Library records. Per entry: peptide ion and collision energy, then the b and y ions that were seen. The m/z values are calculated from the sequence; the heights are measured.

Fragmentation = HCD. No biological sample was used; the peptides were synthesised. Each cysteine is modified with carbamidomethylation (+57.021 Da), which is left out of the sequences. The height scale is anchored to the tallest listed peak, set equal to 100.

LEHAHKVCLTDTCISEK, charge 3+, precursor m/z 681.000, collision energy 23
544.79  100.0 [b9++] | 795.88  100.0 [y13++] | 831.40  100.0 [y14++] | 899.93  50.0 [y15++] | 953.42  50.0 [y8]

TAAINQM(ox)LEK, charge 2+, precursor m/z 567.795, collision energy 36
147.11  11.0 [y1] | 173.09  100.0 [b2] | 244.13  54.0 [b3] | 276.16  8.0 [y2] | 389.24  10.0 [y3] |
446.23  3.0 [y7++] | 536.27  13.0 [y4] | 664.33  10.0 [y5] | 778.38  47.0 [y6] | 891.46  17.0 [y7] |
962.50  21.0 [y8]

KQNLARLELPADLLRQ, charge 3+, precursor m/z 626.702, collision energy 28
147.08  10.0 [y1] | 257.16  6.7 [b2] | 303.18  3.3 [y2] | 406.73  43.3 [y7++] | 463.28  6.7 [y8++] |
477.28  16.7 [b8++] | 529.35  16.7 [y4] | 533.82  43.3 [b9++] | 582.35  6.7 [b10++] | 584.34  3.3 [y10++] |
617.87  3.3 [b11++] | 644.37  6.7 [y5] | 675.38  16.7 [b12++] | 697.91  16.7 [y12++] | 715.41  13.3 [y6] |
731.92  6.7 [b13++] | 754.45  10.0 [y13++] | 811.47  70.0 [y14++] | 812.46  56.7 [y7] | 866.52  6.7 [b15++] |
875.50  100.0 [y15++] | 925.55  6.7 [y8] | 953.55  6.7 [b8] | 1066.64  13.3 [b9]

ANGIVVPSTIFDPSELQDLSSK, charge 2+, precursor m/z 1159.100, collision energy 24
243.11  5.4 [b3] | 321.18  3.2 [y3] | 356.19  17.2 [b4] | 455.26  38.7 [b5] | 554.33  36.5 [b6] |
677.35  3.2 [y6] | 790.43  3.2 [y7] | 839.46  3.2 [b9] | 882.44  31.2 [y16++] | 931.97  12.9 [y17++] |
952.55  4.3 [b10] | 981.51  4.3 [y18++] | 1099.61  3.2 [b11] | 1103.56  29.0 [y10] | 1214.64  3.2 [b12] |
1218.58  9.7 [y11] | 1365.65  15.1 [y12] | 1478.74  7.5 [y13] | 1763.87  100.0 [y16] | 1862.94  14.0 [y17]

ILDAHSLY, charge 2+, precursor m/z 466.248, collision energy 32
182.08  46.0 [y1] | 227.18  44.0 [b2] | 275.65  7.0 [b5++] | 295.17  6.0 [y2] | 319.17  8.0 [b6++] |
342.20  7.0 [b3] | 519.26  56.0 [y4] | 550.30  10.0 [b5] | 590.29  30.0 [y5] | 637.33  69.0 [b6] |
705.32  100.0 [y6] | 750.41  4.0 [b7] | 818.40  78.0 [y7]

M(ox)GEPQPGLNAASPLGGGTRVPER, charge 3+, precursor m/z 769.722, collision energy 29
175.12  3.0 [y1] | 205.06  25.0 [b2] | 334.11  38.0 [b3] | 559.22  7.0 [b5] | 569.82  3.0 [y11++] |
613.34  3.0 [y12++] | 648.85  4.0 [y13++] | 684.37  5.0 [y14++] | 741.39  12.0 [y15++] | 797.94  3.0 [y16++] |
826.45  5.0 [y17++] | 874.97  100.0 [y18++] | 939.00  4.0 [y19++] | 987.53  93.0 [y20++] | 1052.05  2.0 [y21++] |
1080.56  2.0 [y22++]

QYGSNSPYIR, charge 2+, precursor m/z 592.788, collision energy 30
175.12  40.0 [y1] | 288.20  9.0 [y2] | 292.13  8.0 [b2] | 349.15  3.0 [b3] | 451.27  10.0 [y3] |
548.32  73.0 [y4] | 635.35  50.0 [y5] | 749.39  34.0 [y6] | 836.43  15.0 [y7] | 893.45  100.0 [y8] |
1056.51  15.0 [y9]

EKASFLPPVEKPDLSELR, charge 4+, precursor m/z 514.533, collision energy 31
175.12  5.0 [y1] | 258.14  8.0 [b2] | 288.20  16.0 [y2] | 329.18  2.0 [b3] | 338.69  1.0 [b6++] |
387.21  2.0 [b7++] | 415.22  4.0 [y7++] | 416.21  1.0 [b4] | 417.25  2.0 [y3] | 428.24  18.0 [y11+++] |
460.59  85.0 [y12+++] | 479.27  4.0 [y8++] | 504.28  8.0 [y4] | 543.79  6.0 [y9++] | 563.28  9.0 [b5] |
593.33  11.0 [y10++] | 617.36  12.0 [y5] | 641.85  100.0 [y11++] | 676.37  14.0 [b6] | 690.38  80.0 [y12++] |
732.39  3.0 [y6] | 829.44  44.0 [y7] | 957.54  7.0 [y8] | 1086.58  11.0 [y9] | 1185.65  3.0 [y10] |
1639.91  1.0 [y14]

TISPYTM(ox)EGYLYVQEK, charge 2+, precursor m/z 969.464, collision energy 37
147.11  39.1 [y1] | 215.14  97.7 [b2] | 276.16  44.8 [y2] | 302.17  16.1 [b3] | 404.21  64.4 [y3] |
503.28  100.0 [y4] | 666.35  91.9 [y5] | 779.43  49.4 [y6] | 810.37  9.2 [b7] | 942.49  18.4 [y7] |
999.51  62.1 [y8] | 1128.56  35.6 [y9] | 1275.59  8.0 [y10] | 1376.64  13.8 [y11] | 1539.70  10.3 [y12]

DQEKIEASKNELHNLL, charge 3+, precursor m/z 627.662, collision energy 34
132.10  18.0 [y1] | 244.09  100.0 [b2] | 245.19  21.0 [y2] | 372.18  4.0 [b6++] | 373.14  40.0 [b3] |
490.78  4.0 [y8++] | 496.29  23.0 [y4] | 501.23  12.0 [b4] | 515.26  5.0 [b9++] | 572.29  17.0 [b10++] |
609.37  5.0 [y5] | 614.31  34.0 [b5] | 636.81  17.0 [b11++] | 690.88  5.0 [y12++] | 693.35  28.0 [b12++] |
738.41  5.0 [y6] | 743.36  27.0 [b6] | 761.88  31.0 [b13++] | 814.39  13.0 [b7] | 818.90  10.0 [b14++] |
852.46  11.0 [y7] | 901.43  10.0 [b8] | 980.55  6.0 [y8] | 1029.52  5.0 [b9] | 1138.62  6.0 [y10] |
1267.66  4.0 [y11]